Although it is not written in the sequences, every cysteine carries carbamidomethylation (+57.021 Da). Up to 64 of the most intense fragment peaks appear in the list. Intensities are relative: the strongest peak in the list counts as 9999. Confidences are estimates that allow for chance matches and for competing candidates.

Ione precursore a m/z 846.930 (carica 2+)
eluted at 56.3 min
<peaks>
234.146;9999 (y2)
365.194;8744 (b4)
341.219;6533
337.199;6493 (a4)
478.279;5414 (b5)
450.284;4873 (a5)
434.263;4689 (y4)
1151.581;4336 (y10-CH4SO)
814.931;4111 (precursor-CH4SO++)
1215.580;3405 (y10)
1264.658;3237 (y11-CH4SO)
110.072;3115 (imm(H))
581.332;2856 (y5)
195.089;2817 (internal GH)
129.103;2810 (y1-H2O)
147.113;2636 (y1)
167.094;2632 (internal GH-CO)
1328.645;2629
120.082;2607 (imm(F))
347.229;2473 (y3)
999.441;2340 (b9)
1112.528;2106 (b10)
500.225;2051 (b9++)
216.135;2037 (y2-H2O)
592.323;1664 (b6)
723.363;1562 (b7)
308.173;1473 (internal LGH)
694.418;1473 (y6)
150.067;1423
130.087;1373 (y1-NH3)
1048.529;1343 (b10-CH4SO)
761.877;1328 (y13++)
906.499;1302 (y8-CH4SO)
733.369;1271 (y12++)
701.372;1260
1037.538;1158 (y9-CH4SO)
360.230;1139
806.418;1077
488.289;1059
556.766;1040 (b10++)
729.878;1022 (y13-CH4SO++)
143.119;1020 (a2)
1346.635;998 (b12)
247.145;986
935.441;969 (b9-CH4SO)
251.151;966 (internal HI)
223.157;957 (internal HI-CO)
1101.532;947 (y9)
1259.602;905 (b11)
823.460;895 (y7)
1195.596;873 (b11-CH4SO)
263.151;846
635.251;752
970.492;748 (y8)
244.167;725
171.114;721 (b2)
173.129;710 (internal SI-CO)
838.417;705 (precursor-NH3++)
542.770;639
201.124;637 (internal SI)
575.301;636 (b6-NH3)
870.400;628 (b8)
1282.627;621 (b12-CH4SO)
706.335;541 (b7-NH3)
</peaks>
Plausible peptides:
* GLGHINMM[Oxidation]ELFSISK: firm
Modified residues: oxidation on M8 | Formula: C74H121N19O22S2 | Theoretical neutral mass: 1691.8375 Da | Bonds covered: 13 of 14 | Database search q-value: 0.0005 | Protein: Phosphoenolpyruvate carboxykinase, cytosolic [GTP] (PCK1, P35558)

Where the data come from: The biological material was derived from Homo sapiens. The protease used was trypsin. The fragmentation method was HCD, and the measurements were made on Q Exactive.